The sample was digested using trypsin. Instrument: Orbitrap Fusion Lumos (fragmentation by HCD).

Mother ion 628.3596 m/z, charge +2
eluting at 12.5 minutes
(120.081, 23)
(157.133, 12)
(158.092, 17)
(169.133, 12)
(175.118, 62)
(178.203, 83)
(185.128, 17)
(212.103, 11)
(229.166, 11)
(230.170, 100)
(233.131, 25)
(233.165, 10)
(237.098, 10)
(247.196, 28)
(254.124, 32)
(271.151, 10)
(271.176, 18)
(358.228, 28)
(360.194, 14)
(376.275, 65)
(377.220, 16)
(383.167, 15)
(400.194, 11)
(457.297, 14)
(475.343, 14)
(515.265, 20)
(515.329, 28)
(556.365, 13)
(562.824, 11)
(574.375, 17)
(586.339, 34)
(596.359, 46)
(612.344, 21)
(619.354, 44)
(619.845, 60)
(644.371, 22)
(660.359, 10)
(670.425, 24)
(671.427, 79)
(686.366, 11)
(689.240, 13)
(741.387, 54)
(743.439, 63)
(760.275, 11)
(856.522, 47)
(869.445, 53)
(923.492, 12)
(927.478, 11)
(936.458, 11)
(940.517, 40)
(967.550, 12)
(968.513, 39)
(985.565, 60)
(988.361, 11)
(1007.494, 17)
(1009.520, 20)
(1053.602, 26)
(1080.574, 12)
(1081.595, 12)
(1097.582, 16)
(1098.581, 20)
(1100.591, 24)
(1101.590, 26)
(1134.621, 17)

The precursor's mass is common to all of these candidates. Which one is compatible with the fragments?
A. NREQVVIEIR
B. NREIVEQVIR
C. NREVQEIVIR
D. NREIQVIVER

Option: B; peptide: NREIVEQVIR.

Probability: 99%
What each peak is:
y1-NH3 158.092
y1 175.118
b2-NH3 254.124
b2 271.151
y2-NH3 271.176
b3-NH3 383.167
b3 400.194
y4 515.329
y9-NH3++ 562.824
b5 612.344
precursor-H2O++ 619.354
precursor-NH3++ 619.845
y5 644.371
b6 741.387
y6 743.439
y7 856.522
b7 869.445
a8 940.517
y8-H2O 967.550
b8 968.513
y8 985.565
a9 1053.602
b9 1081.595